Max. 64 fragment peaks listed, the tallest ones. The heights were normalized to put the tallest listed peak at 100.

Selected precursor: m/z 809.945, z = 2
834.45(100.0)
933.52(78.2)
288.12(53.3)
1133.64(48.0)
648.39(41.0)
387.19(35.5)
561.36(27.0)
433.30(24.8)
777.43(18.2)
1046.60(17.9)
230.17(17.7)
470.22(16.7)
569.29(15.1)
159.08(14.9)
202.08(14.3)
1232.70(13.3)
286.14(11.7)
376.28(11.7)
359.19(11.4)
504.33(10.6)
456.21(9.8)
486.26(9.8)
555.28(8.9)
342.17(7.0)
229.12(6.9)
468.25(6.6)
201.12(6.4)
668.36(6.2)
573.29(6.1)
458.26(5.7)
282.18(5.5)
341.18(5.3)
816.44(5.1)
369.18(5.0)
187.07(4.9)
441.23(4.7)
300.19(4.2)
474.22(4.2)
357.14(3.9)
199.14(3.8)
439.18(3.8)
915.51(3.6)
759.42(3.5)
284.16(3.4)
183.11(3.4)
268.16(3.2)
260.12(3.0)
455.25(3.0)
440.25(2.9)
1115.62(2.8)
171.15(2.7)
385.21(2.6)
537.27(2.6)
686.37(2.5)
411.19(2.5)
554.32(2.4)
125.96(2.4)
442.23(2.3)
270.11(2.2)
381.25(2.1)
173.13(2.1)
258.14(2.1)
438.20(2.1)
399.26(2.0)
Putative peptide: TGEVVSIVGESGAGK(tmt)
Certainty: almost certain, 99%
Modified residues: a TMT 6/10/11-plex tag on K15
Chemical formula: C66[13C]4H120N17[15N]O25
Bonds covered: 14 of 14
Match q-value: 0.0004
Observed mass: 1617.875 Da
Peak annotations: b2+ 159.08; internal-VV-CO 171.15; internal-SI-CO 173.13; internal-SI-H2O 183.11; internal-GE 187.07; internal-VV 199.14; internal-SI 201.12; internal-EV 229.12; whole tag 230.17; a3+ 260.12; b3-H2O+ 270.11; internal-VSI-H2O 282.18; internal-GEV 286.14; b3+ 288.12; internal-VSI 300.19; a4+ 359.19; b4-H2O+ 369.18; y1+ 376.28; internal-GEVV 385.21; b4+ 387.19; internal-VVSI 399.26; y2+ 433.30; y8-H2O++ 458.26; b5-H2O+ 468.25; b5+ 486.26; y3+ 504.33; b6-H2O+ 555.28; y4+ 561.36; b6+ 573.29; y5+ 648.39; b7-H2O+ 668.36; b7+ 686.37; y14++ 759.42; y6+ 777.43; y7-H2O+ 816.44; y7+ 834.45; y8-H2O+ 915.51; y8+ 933.52; y9+ 1046.60; y10-H2O+ 1115.62; y10+ 1133.64; y11+ 1232.70

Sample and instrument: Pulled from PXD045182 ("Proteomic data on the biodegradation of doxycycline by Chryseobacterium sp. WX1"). The biological source of the sample is Chryseobacterium sp. P567. The sample: strain: WX1; material: cells; time: 24 h; medium: doxycycline degradation medium. Proteolytic enzyme: trypsin. Instrument: Orbitrap Exploris 480 (fragmentation by HCD).